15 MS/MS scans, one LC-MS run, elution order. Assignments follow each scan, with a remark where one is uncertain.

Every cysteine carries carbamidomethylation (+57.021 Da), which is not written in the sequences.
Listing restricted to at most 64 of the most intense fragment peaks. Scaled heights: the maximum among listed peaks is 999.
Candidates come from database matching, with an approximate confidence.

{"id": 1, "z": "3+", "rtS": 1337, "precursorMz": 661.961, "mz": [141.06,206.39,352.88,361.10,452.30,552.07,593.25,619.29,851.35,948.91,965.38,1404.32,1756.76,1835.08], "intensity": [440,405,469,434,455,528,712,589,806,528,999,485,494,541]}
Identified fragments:
593.25,y(5)
851.35,y(8) +GSN
619.29,b(5)
Matches:
* M[Oxidation]RDLSLQSAN[Deamidated]GSNSDSER (prob. 45%)
* M[Oxidation]RDLSLQ[Deamidated]SANGSNSDSER (prob. 10%)
* M[Oxidation]RDLSLQSANGSNSDSER at M+1 (prob. 5%)

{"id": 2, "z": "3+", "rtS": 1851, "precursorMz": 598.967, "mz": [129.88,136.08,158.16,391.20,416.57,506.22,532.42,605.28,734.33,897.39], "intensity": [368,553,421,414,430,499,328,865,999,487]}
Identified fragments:
391.20,y(3) +SER
506.22,y(4) +D
605.28,y(5) +V
734.33,y(6) +Q[Deamidated]
897.39,y(7) +Y
136.08,Imm-Y
Matches:
* IKQAIADGTYQ[Deamidated]VDSER (prob. 80%)

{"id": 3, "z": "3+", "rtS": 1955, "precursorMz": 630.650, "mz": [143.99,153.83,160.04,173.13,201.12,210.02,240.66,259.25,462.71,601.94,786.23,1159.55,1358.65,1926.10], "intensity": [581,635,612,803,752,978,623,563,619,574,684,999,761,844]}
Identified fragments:
1358.65,y(14)
201.12,b(2) +VT
173.13,a(2)
Matches:
* VTDTITVTVDDGHGGTATK at M+2 (prob. 60%)

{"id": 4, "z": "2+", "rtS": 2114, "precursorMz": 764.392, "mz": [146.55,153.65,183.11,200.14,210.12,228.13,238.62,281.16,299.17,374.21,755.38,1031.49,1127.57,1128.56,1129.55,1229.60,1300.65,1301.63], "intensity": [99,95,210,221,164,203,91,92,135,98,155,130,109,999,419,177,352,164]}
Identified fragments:
374.21,y(3) +AQR
1128.56,y(10)
1229.60,y(11) +T
1300.65,y(12) +A
228.13,b(2) +QV
299.17,b(3) +A
210.12,b(2)-H2O
281.16,b(3)-H2O
200.14,a(2)
755.38,precursor-H2O²⁺
Matches:
* QVATPSEAQ[Deamidated]QLAQR (prob. 45%)
* QVATPSEAQQ[Deamidated]LAQR (prob. 40%)

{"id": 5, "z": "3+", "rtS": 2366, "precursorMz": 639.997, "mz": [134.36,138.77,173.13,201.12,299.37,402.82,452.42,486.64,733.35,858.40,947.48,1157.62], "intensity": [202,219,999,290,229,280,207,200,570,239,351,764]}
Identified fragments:
733.35,y(6)
947.48,y(8) +TI
1157.62,y(10) +PI
201.12,b(2) +TV
173.13,a(2)
Matches:
* TVTDTN[Deamidated]KPITISVEQDR (prob. 80%)
* TVTDTNKPITISVEQDR at M+1 (prob. 5%)

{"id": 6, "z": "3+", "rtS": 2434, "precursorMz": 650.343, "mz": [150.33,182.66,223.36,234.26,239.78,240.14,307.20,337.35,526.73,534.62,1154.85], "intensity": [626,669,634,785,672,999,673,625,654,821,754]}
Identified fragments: no assignments
Matches: unidentified

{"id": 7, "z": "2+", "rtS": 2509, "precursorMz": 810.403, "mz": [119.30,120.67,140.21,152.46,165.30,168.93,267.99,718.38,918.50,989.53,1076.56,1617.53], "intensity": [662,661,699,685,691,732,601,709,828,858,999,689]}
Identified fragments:
718.38,y(6)
918.50,y(8) +SL
989.53,y(9) +A
1076.56,y(10) +S
Matches:
* N[Deamidated]LNNSSASLNTSLQR (prob. 35%)
* NLN[Deamidated]NSSASLNTSLQR (prob. 35%)
* NLNN[Deamidated]SSASLNTSLQR (prob. 15%)

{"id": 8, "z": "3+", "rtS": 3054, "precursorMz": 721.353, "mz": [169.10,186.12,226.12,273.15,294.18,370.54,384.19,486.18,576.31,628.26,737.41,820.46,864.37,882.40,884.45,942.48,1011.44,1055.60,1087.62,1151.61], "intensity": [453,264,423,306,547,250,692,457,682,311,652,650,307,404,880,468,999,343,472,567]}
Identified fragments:
294.18,y(2) +FK
737.41,y(7)
884.45,y(8) +M[Oxidation]
1151.61,y(11) +PAV
576.31,y(11)²⁺
384.19,b(4)
1011.44,b(10)
820.46,y(8)-CH4SO
169.10,internal-PA
226.12,internal-PQ
628.26,internal-PSQDAQ[Deamidated]
Matches:
* TGPQPSQDAQ[Deamidated]PAVM[Oxidation]SSAVVFK (prob. 75%)
* TGPQPSQ[Deamidated]DAQPAVM[Oxidation]SSAVVFK (prob. 10%)

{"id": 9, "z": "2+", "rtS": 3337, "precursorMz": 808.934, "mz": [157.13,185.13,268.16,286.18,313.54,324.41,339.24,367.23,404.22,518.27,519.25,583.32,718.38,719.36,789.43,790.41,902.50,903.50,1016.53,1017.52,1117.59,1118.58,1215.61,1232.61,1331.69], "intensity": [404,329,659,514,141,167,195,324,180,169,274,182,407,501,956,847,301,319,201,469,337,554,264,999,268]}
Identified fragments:
404.22,y(3) +TQR
519.25,y(4) +N[Deamidated]
719.36,y(6) +SL
790.41,y(7) +A
903.50,y(8) +I
1017.52,y(9) +N
1118.58,y(10) +T
1232.61,y(11) +N
1331.69,y(12) +V
185.13,b(2) +AL
286.18,b(3) +T
1215.61,y(11)-NH3
268.16,b(3)-H2O
367.23,b(4)-H2O
583.32,b(6)-NH3
157.13,a(2)
Matches:
* ALTVNTNIASLN[Deamidated]TQR (prob. 45%)
* ALTVNTN[Deamidated]IASLNTQR (prob. 40%)
* ALTVN[Deamidated]TNIASLNTQR (prob. 5%)

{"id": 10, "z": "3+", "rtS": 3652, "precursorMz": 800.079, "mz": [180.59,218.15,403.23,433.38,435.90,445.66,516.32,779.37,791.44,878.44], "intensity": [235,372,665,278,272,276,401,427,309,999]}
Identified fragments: no assignments
Matches: no reliable match

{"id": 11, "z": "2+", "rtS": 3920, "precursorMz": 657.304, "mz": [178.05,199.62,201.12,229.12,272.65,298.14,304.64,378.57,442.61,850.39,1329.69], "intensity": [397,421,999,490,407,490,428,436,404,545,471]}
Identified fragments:
850.39,y(8)
229.12,b(2) +DL
298.14,b(3)-H2O
201.12,a(2)
Matches:
* DLSFSLDDSTGR at M+1 (prob. 60%)

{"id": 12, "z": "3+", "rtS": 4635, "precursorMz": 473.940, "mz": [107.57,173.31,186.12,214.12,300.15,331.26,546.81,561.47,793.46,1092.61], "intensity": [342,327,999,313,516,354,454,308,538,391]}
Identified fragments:
793.46,y(6)
1092.61,y(9) +GEI
546.81,y(9)²⁺
214.12,b(2) +NV
186.12,a(2)
300.15,internal-IGE
Matches:
* NVIGEILTRFEK at M+1 (prob. 85%)
Intensity explained: 71%
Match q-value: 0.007

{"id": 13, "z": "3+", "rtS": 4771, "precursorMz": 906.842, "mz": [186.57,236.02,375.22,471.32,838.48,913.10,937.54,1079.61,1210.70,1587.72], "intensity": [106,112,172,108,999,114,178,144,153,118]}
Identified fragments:
838.48,y(7)
937.54,y(8) +V
1079.61,y(10) +AA
1210.70,b(11)
Matches:
* LNIKVESDVLVIEGEAAVPVPQELR at M+1 (prob. 60%)

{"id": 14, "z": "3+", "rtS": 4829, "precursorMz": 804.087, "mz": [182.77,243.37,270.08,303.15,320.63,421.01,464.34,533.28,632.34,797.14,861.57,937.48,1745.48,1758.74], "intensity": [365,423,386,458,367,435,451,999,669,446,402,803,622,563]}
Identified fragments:
533.28,y(4)
632.34,y(5) +V
937.48,y(8) +GTF
Matches:
* KNPDLVLVTDDVYGTFVPNFR at M+1 (prob. 55%)

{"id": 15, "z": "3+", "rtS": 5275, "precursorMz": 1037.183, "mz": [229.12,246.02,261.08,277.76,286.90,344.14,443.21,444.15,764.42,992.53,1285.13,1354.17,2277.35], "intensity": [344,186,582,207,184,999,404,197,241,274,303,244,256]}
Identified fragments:
764.42,y(6)
992.53,y(8) +EV
229.12,b(2) +DL
344.14,b(3) +D
443.21,b(4) +V
Matches:
* DLDVVSPLLYQ[Deamidated]HASGGTTFDEVTIDFLR (prob. 30%)
* DLDVVSPLLYQHASGGTTFDEVTIDFLR at M+1 (prob. 25%)

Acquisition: The study's record names Pseudomonas aeruginosa and Achromobacter xylosoxidans. The study examines how interaction with Achromobacter xylosoxidans reduces the virulence of Pseudomonas aeruginosa, using label-free proteomics. Proteins were run briefly into SDS-PAGE, excised as a single band, trypsin-digested, and the peptides analysed label-free by LC-MS/MS on a Q Exactive HF. Proteolysis was carried out with trypsin. The spectra were recorded on Q Exactive HF.